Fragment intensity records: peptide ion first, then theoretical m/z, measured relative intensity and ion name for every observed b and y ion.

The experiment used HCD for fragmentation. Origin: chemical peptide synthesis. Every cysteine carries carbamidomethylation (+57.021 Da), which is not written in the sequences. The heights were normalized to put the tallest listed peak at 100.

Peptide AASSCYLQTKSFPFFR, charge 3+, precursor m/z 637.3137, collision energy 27
143.081 30 b2
175.119 2 y1
230.114 8 b3
283.658 6 y4(2+)
464.756 1 y7(2+)
469.256 2 y3
515.279 4 y8(2+)
566.309 28 y4
579.309 5 y9(2+)
635.851 13 y10(2+)
713.377 6 y5
717.382 25 y11(2+)
797.398 34 y12(2+)
800.409 15 y6
840.914 41 y13(2+)
884.430 100 y14(2+)
919.948 8 y15(2+)
928.504 4 y7
1029.552 6 y8
1157.610 5 y9
1270.694 2 y10

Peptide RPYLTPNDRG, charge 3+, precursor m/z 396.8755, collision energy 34
232.140 23 y2
254.161 16 b2
279.635 28 y5(2+)
316.182 3 b5(2+)
347.167 11 y3
417.224 64 b3
461.210 45 y4
530.309 56 b4
558.263 100 y5
631.356 7 b5
659.311 5 y6

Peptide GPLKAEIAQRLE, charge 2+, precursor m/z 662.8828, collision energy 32
148.060 14 y1
155.081 33 b2
261.145 3 y2
268.166 17 b3
396.261 13 b4
417.246 3 y3
467.298 11 b5
529.304 26 y9(2+)
532.814 9 b10(2+)
545.304 5 y4
589.356 4 b11(2+)
596.340 6 b6
616.341 23 y5
634.372 4 y11(2+)
709.424 5 b7
729.425 23 y6
858.468 42 y7
929.505 100 y8
1057.600 28 y9
1170.684 10 y10